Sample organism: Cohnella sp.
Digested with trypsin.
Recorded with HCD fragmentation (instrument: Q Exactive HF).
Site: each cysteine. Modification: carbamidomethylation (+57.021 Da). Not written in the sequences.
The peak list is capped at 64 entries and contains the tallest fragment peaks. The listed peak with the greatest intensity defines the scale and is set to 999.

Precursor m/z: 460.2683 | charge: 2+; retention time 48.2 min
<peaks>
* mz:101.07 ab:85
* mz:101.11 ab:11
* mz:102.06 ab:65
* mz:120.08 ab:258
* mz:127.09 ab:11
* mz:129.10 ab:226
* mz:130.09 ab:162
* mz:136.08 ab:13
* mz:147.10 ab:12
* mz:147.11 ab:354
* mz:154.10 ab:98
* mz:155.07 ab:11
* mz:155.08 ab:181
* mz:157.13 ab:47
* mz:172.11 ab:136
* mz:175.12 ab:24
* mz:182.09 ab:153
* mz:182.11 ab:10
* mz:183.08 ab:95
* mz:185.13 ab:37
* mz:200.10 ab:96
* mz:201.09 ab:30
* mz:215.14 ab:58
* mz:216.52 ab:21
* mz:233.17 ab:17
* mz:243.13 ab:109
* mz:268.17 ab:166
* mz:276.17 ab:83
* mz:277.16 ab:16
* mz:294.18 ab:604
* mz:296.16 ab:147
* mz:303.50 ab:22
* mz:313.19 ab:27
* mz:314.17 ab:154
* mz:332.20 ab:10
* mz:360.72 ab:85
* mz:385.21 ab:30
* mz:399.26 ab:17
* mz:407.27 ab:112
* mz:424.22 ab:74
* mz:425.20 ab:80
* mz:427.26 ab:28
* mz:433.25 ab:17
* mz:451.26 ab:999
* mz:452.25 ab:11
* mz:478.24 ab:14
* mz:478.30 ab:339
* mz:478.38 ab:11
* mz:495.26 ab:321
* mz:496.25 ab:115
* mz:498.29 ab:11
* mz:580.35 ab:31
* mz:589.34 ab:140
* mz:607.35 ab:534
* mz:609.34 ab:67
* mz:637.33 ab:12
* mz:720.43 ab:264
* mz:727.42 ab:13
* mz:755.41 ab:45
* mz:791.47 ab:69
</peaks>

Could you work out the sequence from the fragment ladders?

The precursor m/z of 460.2683 at charge 2+ translates to a neutral mass of 918.522 Da.

y series from the C-terminal end, starting value H2O + H+ (19.018):
y1 147.11: +128.09 = K
y2 294.18: +147.07 = F
y3 407.27: +113.09 = L/I
y4 478.30: +71.03 = A
y5 607.35: +129.05 = E
y6 720.43: +113.08 = L/I
y7 791.47: +71.04 = A
Going from the last y ion to the whole peptide (MH+): 128.06 = Q

b series, read from the N-terminus, beginning at a proton (1.007):
b2 200.10: +199.09 = a gap that fits A + Q (order open)
b3 313.19: +113.09 = L/I

QAIEAIFK is the matched peptide, and its calculated mass is 918.517 Da. These steps cannot tell L from I.

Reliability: 99%
Fragment annotation:
| m/z | ion |
|---|---|
| 101.07 | a1 |
| 101.11 | imm K |
| 102.06 | imm E |
| 120.08 | imm F |
| 129.10 | y1-18 |
| 130.09 | y1-17 |
| 147.11 | y1 |
| 157.13 | internal-AI-28 |
| 172.11 | a2 |
| 182.09 | b2-18 |
| 183.08 | b2-17 |
| 185.13 | internal-AI |
| 200.10 | b2 |
| 201.09 | internal-EA |
| 215.14 | internal-IE-28 |
| 243.13 | internal-IE |
| 276.17 | y2-18 |
| 277.16 | y2-17 |
| 294.18 | y2 |
| 296.16 | b3-17 |
| 313.19 | b3 |
| 314.17 | internal-AIE |
| 332.20 | internal-AIF |
| 360.72 | y6(2+) |
| 385.21 | internal-AIEA |
| 407.27 | y3 |
| 424.22 | b4-18 |
| 425.20 | b4-17 |
| 427.26 | internal-IEAI |
| 451.26 | p-18(2+) |
| 478.30 | y4 |
| 495.26 | b5-18 |
| 589.34 | y5-18 |
| 607.35 | y5 |
| 720.43 | y6 |
| 755.41 | b7-18 |
| 791.47 | y7 |